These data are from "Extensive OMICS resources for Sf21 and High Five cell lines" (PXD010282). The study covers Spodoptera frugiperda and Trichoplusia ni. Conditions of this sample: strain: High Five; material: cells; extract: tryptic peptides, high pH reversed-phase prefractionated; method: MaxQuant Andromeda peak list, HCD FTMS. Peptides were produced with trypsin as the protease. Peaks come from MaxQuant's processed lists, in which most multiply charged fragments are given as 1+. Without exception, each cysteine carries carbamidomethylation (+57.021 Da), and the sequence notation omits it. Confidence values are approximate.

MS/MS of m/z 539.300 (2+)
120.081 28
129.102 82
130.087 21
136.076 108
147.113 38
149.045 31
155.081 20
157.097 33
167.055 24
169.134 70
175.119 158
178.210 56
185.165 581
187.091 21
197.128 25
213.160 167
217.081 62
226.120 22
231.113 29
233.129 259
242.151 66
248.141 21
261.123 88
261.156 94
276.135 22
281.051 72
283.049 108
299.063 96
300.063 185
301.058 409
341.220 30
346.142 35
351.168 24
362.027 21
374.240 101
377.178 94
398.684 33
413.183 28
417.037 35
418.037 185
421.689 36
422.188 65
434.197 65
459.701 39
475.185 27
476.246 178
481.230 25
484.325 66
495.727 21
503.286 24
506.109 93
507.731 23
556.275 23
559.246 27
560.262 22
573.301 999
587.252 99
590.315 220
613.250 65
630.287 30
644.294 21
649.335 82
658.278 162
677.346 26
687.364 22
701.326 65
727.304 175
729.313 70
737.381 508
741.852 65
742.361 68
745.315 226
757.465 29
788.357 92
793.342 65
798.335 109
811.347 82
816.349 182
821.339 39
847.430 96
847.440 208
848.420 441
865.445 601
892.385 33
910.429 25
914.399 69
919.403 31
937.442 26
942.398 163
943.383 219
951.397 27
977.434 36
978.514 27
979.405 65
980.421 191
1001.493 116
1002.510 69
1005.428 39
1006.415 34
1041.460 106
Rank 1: VIQFSELNK
ID confidence: 99%
Other contenders: nothing close
Monoisotopic mass: 1076.5866 Da
Intensity explained: 29%
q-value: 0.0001
Neutral mass: 1076.585 Da
Annotation: 120.081 immonium F, 129.102 y1-H2O, 130.087 y1-NH3, 147.113 y1, 185.165 a2, 213.160 b2, 261.156 y2, 341.220 b3, 374.240 y3, 503.286 y4, 590.315 y5, 737.381 y6, 847.430 y7-H2O, 848.420 y7-NH3, 865.445 y7, 978.514 y8